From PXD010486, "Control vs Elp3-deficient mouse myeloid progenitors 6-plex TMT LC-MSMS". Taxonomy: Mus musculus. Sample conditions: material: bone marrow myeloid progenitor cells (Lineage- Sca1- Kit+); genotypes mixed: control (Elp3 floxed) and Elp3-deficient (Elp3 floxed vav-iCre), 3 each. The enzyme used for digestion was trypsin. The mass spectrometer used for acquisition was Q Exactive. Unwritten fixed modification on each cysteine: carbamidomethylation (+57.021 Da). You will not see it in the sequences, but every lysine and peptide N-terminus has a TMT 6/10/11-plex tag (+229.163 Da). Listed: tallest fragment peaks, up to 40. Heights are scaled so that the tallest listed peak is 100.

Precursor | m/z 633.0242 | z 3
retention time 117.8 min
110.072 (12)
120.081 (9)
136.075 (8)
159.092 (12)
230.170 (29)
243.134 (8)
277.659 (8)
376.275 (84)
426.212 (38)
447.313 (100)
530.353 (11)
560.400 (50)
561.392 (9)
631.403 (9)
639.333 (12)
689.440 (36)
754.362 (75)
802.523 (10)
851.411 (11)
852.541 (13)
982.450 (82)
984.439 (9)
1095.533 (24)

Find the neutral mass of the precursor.
The expression (m/z − 1.00728) × 3 evaluates to 1896.051 Da.

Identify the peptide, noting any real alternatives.
- FFDDPMLLELAK (confidence 99%)

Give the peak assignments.
120.08 = imm F | 230.17 = whole tag | 243.13 = internal LE | 376.28 = y1 | 447.31 = y2 | 560.40 = y3 | 639.33 = b3 | 689.44 = y4 | 754.36 = b4 | 802.52 = y5 | 851.41 = b5 | 982.45 = b6 | 1095.53 = b7

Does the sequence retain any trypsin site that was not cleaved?
No missed cleavages.

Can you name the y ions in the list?
y1, y2, y3, y4 and y5.